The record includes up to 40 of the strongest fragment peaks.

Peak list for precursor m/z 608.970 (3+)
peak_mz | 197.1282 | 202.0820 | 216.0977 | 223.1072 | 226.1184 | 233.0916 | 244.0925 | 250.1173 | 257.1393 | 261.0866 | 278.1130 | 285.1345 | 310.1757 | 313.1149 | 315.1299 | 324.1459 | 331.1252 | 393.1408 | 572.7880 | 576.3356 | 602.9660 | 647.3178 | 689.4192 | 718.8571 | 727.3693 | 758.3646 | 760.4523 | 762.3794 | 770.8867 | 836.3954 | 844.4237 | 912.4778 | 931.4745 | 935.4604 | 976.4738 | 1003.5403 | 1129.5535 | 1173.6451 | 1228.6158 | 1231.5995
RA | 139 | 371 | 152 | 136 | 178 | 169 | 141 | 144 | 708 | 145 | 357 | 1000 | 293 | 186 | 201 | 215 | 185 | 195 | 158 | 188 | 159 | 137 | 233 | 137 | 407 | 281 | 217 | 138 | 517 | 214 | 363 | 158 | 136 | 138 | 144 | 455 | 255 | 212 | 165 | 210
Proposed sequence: HFSPQVHRPEWNYK
Confidence in the match: confident, 99%
Molecular formula: C85H117N25O21
Protein: Sulfite reductase, dissimilatory-type, alpha subunit (dsrA-1, Q8K5E9)
Ions assigned: 285.1345 is b2, 257.1393 is a2, 770.8867 is y12++, 727.3693 is y11++, 844.4237 is y13++, 278.1130 is int. NY, 310.1757 is y2, 758.3646 is b12++, 1129.5535 is y8, 836.3954 is y6, 226.1184 is int. PQ, 1228.6158 is y9, 602.9660 is p-H2O+++, 250.1173 is int. NY-CO, 762.3794 is y12-NH3++, 718.8571 is y11-NH3++

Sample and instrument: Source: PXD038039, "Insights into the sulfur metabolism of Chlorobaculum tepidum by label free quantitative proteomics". The sample was sourced from Chlorobaculum tepidum TLS. Proteins were proteolysed with trypsin. Method used for fragmentation: HCD.